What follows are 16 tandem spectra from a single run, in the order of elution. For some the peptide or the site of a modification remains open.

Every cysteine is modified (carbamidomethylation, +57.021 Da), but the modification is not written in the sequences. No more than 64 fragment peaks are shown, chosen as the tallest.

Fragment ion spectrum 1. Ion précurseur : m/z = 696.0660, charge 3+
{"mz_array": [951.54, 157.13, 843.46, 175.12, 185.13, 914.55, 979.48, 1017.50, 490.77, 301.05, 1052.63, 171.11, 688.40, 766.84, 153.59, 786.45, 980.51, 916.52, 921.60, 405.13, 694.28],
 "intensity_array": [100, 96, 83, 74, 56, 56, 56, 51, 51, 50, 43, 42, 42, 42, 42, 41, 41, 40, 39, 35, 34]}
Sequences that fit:
- ALASVRPLLQGHGGNVELVR [90%]
What each peak is: 175.12 = y1 | 786.45 = y7 | 843.46 = y8 | 980.51 = y9 | 490.77 = y9++ | 951.54 = y18++ | 185.13 = b2 | 921.60 = b9 | 157.13 = a2

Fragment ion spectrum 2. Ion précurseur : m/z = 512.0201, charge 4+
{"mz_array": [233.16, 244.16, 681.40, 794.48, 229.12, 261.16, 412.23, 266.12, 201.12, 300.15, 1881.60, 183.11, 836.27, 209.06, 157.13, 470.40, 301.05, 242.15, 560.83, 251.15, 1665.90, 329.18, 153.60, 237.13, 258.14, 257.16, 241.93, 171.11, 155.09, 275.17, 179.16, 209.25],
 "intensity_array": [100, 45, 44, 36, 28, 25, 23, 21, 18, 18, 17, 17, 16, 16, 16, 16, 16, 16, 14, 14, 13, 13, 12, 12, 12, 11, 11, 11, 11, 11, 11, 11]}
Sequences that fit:
- FIAM[Oxidation]YGHNTSLLGLVHQK [90%]
What each peak is: 275.17 = y2 | 412.23 = y3 | 681.40 = y6 | 794.48 = y7 | 261.16 = b2 | 257.16 = y2-H2O | 258.14 = y2-NH3 | 233.16 = a2

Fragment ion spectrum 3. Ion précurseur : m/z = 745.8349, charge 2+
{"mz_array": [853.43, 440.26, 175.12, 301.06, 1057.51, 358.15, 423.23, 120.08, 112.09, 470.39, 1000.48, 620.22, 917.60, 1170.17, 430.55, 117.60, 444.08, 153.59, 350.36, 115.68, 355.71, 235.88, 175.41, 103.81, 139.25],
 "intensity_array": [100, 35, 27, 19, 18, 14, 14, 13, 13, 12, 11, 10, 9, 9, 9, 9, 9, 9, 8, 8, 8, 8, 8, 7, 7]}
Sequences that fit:
- GMGGMGFPGMQPPAR [90%]
What each peak is: 175.12 = y1 | 440.26 = y4 | 853.43 = y8 | 1057.51 = y10 | 423.23 = y4-NH3 | 620.22 = b7-H2O | 112.09 = R-NH3 immonium | 120.08 = F immonium

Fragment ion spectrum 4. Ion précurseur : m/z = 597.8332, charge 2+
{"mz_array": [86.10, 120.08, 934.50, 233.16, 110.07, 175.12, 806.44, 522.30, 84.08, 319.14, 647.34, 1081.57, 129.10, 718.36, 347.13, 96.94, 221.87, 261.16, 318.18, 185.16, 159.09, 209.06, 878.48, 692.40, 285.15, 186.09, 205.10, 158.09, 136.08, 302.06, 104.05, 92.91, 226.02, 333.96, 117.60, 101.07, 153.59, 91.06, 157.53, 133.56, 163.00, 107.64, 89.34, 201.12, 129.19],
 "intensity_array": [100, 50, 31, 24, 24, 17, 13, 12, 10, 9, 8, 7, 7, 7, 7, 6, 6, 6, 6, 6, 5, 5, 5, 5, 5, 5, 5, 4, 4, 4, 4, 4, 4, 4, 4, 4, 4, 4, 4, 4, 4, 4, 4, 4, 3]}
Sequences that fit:
- IFGANAVYAIR [99%]
What each peak is: 175.12 = y1 | 522.30 = y4 | 692.40 = y6 | 806.44 = y7 | 934.50 = y9 | 1081.57 = y10 | 261.16 = b2 | 318.18 = b3 | 158.09 = y1-NH3 | 233.16 = a2 | 186.09 = int(AN) | 205.10 = int(FG) | 285.15 = int(NAV) | 86.10 = L/I immonium | 120.08 = F immonium | 136.08 = Y immonium

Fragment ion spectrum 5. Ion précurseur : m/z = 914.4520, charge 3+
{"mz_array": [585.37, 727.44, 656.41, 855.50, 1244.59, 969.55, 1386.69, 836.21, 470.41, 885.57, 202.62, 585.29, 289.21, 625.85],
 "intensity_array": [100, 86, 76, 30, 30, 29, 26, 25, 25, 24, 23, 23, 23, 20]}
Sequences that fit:
- VTNNSSGEHGFLLTADENQAAPTVLR [60%]
What each peak is: 585.37 = y5 | 656.41 = y6 | 727.44 = y7 | 855.50 = y8 | 969.55 = y9

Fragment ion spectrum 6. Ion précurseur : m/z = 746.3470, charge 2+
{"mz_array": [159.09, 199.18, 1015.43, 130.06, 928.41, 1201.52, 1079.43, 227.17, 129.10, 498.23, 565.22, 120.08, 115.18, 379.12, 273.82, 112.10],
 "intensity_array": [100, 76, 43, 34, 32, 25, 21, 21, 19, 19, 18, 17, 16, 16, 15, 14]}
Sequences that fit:
- IIWSGSDTYFM[Oxidation]R [60%]
What each peak is: 1079.43 = y9 | 227.17 = b2 | 1201.52 = y10-CH4SO | 199.18 = a2 | 120.08 = F immonium | 159.09 = W immonium

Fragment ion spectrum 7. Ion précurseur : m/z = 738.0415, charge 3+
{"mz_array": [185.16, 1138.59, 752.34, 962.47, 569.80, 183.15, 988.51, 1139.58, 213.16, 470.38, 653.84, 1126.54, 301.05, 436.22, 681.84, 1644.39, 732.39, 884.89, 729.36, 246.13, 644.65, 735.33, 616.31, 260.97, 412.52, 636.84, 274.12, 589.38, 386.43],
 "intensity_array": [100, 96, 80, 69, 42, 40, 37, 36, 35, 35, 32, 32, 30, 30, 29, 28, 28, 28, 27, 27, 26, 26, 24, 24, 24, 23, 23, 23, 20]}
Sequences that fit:
- VICLSTDKAVYPINAMGMTK [90%]
What each peak is: 436.22 = y4 | 752.34 = y7 | 962.47 = y9 | 213.16 = b2 | 988.51 = b9 | 185.16 = a2

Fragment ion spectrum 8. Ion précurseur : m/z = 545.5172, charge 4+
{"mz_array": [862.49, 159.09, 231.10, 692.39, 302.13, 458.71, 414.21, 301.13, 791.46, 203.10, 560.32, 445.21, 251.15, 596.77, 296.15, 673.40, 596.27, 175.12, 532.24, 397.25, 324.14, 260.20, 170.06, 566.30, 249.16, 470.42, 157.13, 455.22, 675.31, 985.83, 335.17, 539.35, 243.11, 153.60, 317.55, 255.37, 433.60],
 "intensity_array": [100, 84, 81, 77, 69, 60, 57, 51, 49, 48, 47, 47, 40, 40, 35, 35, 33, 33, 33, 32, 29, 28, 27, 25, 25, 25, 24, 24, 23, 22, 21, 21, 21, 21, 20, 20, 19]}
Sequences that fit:
- HWDVSGPHFAGWELYHLK [90%]
What each peak is: 260.20 = y2 | 397.25 = y3 | 560.32 = y4 | 673.40 = y5 | 324.14 = b2 | 458.71 = b8++ | 532.24 = b9++ | 596.27 = b11++ | 296.15 = a2 | 302.13 = int(DVS) | 414.21 = int(LYH) | 159.09 = W immonium | 596.77 = b11++ iso1

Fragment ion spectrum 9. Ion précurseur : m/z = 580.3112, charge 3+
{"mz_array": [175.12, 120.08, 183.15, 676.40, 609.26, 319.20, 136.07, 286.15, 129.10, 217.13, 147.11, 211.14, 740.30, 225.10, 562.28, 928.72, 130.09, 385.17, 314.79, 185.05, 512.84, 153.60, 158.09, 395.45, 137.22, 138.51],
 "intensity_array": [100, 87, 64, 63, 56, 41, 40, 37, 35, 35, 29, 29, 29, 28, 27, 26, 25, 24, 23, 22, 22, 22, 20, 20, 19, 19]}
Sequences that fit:
- SHPDTAMLPIIMLTAK [90%]
What each peak is: 147.11 = y1 | 319.20 = y3 | 676.40 = y6 | 225.10 = b2 | 609.26 = b6 | 740.30 = b7 | 129.10 = y1-H2O | 130.09 = y1-NH3 | 385.17 = int(PDTA)

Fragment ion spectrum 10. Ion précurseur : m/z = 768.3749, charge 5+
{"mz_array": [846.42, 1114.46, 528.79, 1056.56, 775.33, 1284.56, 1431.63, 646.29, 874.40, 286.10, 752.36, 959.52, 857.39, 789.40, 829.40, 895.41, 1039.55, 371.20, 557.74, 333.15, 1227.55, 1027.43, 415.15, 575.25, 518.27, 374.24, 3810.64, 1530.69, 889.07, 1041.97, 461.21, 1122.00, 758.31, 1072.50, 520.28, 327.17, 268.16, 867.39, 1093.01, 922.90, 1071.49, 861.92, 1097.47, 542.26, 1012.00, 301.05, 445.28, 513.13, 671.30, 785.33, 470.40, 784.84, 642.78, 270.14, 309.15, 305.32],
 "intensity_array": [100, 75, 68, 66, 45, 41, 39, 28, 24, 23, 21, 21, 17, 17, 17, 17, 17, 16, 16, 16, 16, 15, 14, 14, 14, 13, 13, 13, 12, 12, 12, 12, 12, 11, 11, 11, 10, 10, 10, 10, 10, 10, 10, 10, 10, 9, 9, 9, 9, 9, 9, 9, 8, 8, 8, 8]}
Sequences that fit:
- DTSEAETGHAFGHLDFLKEVGDPATGVPIGNTEANLK [90%]
What each peak is: 374.24 = y3 | 445.28 = y4 | 789.40 = y7 | 846.42 = y8 | 959.52 = y9 | 1056.56 = y10 | 528.79 = y10++ | 784.84 = b15++ | 1093.01 = b20++ | 1227.55 = b23++ | 829.40 = y8-NH3 | 1039.55 = y10-NH3 | 520.28 = y10-NH3++ | 286.10 = b3-H2O | 415.15 = b4-H2O | 268.16 = int(PIG) | 270.14 = int(PAT) | 327.17 = int(PATG)

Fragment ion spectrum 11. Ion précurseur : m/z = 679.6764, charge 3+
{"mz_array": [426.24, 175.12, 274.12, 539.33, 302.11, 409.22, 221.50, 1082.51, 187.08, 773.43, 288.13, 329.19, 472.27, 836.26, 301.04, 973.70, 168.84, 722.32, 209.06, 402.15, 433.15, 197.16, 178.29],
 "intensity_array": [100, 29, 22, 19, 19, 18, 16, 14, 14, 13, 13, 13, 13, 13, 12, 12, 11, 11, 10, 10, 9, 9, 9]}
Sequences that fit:
- DWYKEPVQFASFIPPGR [90%]
What each peak is: 175.12 = y1 | 329.19 = y3 | 426.24 = y4 | 539.33 = y5 | 773.43 = y7 | 302.11 = b2 | 722.32 = b5 | 409.22 = y4-NH3 | 288.13 = b4-H2O++ | 274.12 = a2

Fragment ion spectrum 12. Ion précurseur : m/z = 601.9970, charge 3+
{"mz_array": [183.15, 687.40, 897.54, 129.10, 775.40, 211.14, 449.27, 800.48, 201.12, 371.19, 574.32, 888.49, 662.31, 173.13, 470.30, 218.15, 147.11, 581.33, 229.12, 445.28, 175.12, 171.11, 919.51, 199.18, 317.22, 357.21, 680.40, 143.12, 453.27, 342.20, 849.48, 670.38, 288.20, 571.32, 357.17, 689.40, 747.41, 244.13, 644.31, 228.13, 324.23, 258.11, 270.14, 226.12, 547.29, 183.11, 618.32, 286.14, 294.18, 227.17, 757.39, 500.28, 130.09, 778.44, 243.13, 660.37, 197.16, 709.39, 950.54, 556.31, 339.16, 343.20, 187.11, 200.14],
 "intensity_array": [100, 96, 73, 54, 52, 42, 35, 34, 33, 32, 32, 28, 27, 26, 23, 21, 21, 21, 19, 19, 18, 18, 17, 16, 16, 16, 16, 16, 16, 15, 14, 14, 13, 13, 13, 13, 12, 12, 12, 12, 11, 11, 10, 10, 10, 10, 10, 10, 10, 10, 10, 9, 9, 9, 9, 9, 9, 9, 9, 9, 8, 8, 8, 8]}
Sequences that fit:
- LGLDVQDLTAGLADKFK [90%]
What each peak is: 147.11 = y1 | 294.18 = y2 | 778.44 = y7 | 849.48 = y8 | 171.11 = b2 | 129.10 = y1-H2O | 130.09 = y1-NH3 | 143.12 = a2

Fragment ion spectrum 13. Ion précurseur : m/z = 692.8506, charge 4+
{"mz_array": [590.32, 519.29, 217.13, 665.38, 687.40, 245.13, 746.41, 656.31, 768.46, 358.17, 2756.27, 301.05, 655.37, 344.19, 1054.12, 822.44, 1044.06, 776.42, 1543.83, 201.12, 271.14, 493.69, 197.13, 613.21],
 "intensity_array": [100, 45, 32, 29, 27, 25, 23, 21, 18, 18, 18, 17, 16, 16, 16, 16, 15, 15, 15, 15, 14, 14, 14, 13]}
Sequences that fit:
- LAISQAAIPFVYGNYGDQNGVASGLSR [60%]
What each peak is: 519.29 = y5 | 590.32 = y6 | 746.41 = y8 | 655.37 = b7 | 768.46 = b8 | 245.13 = y2-NH3 | 201.12 = int(IS) | 358.17 = int(SQAA)

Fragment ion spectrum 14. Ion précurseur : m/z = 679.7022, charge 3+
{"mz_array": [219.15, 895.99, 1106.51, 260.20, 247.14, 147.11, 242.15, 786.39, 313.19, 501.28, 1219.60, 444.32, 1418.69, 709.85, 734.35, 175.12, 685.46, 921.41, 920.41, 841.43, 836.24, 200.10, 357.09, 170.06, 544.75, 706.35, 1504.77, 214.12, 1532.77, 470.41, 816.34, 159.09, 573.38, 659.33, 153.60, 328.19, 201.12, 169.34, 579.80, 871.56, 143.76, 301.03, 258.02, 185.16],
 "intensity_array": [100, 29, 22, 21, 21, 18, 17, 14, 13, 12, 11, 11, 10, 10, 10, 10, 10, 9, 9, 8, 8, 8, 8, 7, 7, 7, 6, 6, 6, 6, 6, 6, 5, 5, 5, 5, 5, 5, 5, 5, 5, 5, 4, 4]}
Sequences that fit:
- FVGYDRLEADSVLQAILK [90%]
What each peak is: 147.11 = y1 | 260.20 = y2 | 444.32 = y4 | 685.46 = y6 | 871.56 = y8 | 895.99 = y16++ | 247.14 = b2 | 219.15 = a2 | 200.10 = int(QA) | 242.15 = int(LQ) | 313.19 = int(LQA)

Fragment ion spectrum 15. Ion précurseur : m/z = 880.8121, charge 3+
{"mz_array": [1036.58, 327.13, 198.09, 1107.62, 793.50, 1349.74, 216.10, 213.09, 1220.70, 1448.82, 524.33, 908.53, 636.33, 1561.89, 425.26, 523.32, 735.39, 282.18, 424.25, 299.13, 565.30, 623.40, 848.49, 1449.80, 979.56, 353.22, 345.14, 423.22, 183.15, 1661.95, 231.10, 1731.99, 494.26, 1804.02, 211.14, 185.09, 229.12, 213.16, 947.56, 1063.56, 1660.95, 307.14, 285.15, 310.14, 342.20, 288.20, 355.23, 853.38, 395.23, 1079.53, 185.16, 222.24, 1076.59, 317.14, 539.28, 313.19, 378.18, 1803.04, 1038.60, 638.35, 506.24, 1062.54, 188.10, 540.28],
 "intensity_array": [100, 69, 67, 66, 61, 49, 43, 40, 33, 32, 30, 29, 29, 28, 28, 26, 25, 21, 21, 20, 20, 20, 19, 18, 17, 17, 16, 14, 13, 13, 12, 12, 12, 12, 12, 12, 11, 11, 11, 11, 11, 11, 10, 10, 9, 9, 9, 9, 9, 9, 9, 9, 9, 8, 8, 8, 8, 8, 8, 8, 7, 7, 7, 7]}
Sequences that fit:
- GGTEPDPLAAAVLVELAGADGLVVHLR [99%]
What each peak is: 288.20 = y2 | 425.26 = y3 | 524.33 = y4 | 623.40 = y5 | 793.50 = y7 | 908.53 = y8 | 979.56 = y9 | 1036.58 = y10 | 1107.62 = y11 | 1220.70 = y12 | 1349.74 = y13 | 1448.82 = y14 | 1561.89 = y15 | 1660.95 = y16 | 1731.99 = y17 | 1803.04 = y18 | 216.10 = b3 | 345.14 = b4 | 1079.53 = b12 | 198.09 = b3-H2O | 327.13 = b4-H2O | 188.10 = a3 | 317.14 = a4 | 183.15 = int(PL-CO) | 185.09 = int(PD-CO) | 185.16 = int(VL-CO) | 211.14 = int(PL) | 213.09 = int(PD) | 213.16 = int(VL) | 229.12 = int(VE) | 231.10 = int(TE) | 282.18 = int(PLA) | 310.14 = int(PDP) | 313.19 = int(AAAV) | 342.20 = int(LVE) | 353.22 = int(PLAA) | 355.23 = int(AAVL) | 423.22 = int(PDPL) | 424.25 = int(PLAAA) | 494.26 = int(PDPLA) | 523.32 = int(PLAAAV) | 565.30 = int(PDPLAA) | 1661.95 = y16 iso1

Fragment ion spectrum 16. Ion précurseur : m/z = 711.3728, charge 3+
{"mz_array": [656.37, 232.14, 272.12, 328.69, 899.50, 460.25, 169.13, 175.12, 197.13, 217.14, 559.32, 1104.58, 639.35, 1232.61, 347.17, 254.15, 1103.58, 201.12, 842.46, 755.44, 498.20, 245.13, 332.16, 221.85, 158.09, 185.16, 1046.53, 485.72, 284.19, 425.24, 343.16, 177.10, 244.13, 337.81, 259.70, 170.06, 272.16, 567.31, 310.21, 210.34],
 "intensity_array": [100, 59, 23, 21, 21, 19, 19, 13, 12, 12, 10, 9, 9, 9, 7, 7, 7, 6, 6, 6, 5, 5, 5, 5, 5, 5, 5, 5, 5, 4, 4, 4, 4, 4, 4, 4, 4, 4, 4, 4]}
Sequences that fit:
- GDVIASLMIEGFGSVPVLDGR [99%]
What each peak is: 175.12 = y1 | 232.14 = y2 | 347.17 = y3 | 460.25 = y4 | 559.32 = y5 | 328.69 = y6++ | 755.44 = y7 | 842.46 = y8 | 899.50 = y9 | 1103.58 = y11 | 1232.61 = y12 | 272.12 = b3 | 656.37 = b7 | 158.09 = y1-NH3 | 639.35 = y6-NH3 | 244.13 = a3 | 169.13 = int(VP-CO) | 197.13 = int(VP) | 201.12 = int(SL) | 217.14 = int(LM-CO) | 245.13 = int(LM) | 284.19 = int(VIA) | 310.21 = int(PVL) | 332.16 = int(SLM) | 425.24 = int(PVLD)

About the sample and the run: This one is from Nitrospira moscoviensis. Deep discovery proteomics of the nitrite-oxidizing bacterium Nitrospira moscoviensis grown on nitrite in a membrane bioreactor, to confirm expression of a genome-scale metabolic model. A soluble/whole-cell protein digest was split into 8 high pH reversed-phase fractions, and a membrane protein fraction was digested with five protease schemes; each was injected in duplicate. Sample details: run type: fraction series; strain: M-1; genome: NZ_CP011801.1; material: cells; medium: NOB mineral salts medium with nitrite; setting: membrane bioreactor, steady state; extract: soluble protein fraction, high pH reversed-phase fractionated; fraction: high pH fraction 7. Enzyme used for proteolysis: trypsin. Data acquired on Q Exactive.